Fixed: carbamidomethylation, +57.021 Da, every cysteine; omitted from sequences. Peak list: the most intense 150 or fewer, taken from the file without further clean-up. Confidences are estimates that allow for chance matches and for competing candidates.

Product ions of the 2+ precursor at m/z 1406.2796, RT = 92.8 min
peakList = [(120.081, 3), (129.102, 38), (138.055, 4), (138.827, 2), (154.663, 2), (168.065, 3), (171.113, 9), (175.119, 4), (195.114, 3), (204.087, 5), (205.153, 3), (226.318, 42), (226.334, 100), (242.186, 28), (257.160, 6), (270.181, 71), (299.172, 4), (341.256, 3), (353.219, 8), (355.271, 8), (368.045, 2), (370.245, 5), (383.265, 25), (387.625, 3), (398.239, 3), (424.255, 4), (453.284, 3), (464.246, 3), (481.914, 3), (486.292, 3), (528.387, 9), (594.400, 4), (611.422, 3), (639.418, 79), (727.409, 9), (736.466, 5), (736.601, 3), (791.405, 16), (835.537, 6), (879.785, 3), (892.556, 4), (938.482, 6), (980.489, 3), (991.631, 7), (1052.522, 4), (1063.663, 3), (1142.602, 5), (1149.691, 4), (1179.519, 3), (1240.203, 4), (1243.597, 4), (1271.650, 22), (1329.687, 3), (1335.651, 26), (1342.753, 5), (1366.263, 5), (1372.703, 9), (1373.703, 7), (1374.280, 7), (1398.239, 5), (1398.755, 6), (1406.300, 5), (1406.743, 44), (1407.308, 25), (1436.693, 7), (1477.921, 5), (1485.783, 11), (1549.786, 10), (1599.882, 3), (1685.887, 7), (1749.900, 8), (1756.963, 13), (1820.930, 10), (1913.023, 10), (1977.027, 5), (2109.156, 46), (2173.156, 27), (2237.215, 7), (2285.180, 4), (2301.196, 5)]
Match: GLVLKQPVGVASIITPWNFPSAM(ox)ITR
Confidence: near certain
Mods: oxidation on M23
Molecular formula: C130H211N33O34S
Calculated monoisotopic mass: 2810.5517 Da
Explained intensity: 58%
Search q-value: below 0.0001
Protein's organism: Rattus norvegicus
Order not fixed by the main ion series: G1-L2, P16-W17, P20-T25
Explained peaks:
175.119 → y_1
791.405 → y_7
938.482 → y_8
1052.522 → y_9
1335.651 → y_11
1436.693 → y_12
1549.786 → y_13
1749.900 → y_15
1820.930 → y_16
1977.027 → y_18
2173.156 → y_20
2301.196 → y_21
171.113 → b_2
270.181 → b_3
383.265 → b_4
639.418 → b_6
736.466 → b_7
835.537 → b_8
892.556 → b_9
991.631 → b_10
1149.691 → b_12
727.409 → y_7-CH4SO
1271.650 → y_11-CH4SO
1372.703 → y_12-CH4SO
1485.783 → y_13-CH4SO
1913.023 → y_18-CH4SO
2109.156 → y_20-CH4SO
2237.215 → y_21-CH4SO
1142.602 → y_21-NH3++
242.186 → a_3
355.271 → a_4
611.422 → a_6
1374.280 → p-CH4SO++
257.160 → int KQ
341.256 → int VLK
353.219 → int PVGV
370.245 → int LKQ
424.255 → int PVGVA
453.284 → int KQPV
120.081 → immonium F
1373.703 → y_12-CH4SO iso1

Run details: Species: Rattus norvegicus. The study asks how androgen deprivation by orchiectomy changes the visual cortex proteome of male Brown Norway rats. It also tests whether brain-targeted estradiol delivery from DHED prodrug eye drops reverses these changes. The discovery comparison is intact (naive) versus orchiectomized rats, n=5 each; a second set compares orchiectomized rats given DHED or vehicle eye drops for 21 days. Recorded for this sample: strain: Brown Norway; material: visual cortex; treatment: orchiectomy. Proteins were proteolysed with trypsin. MS used: Orbitrap Exploris 480.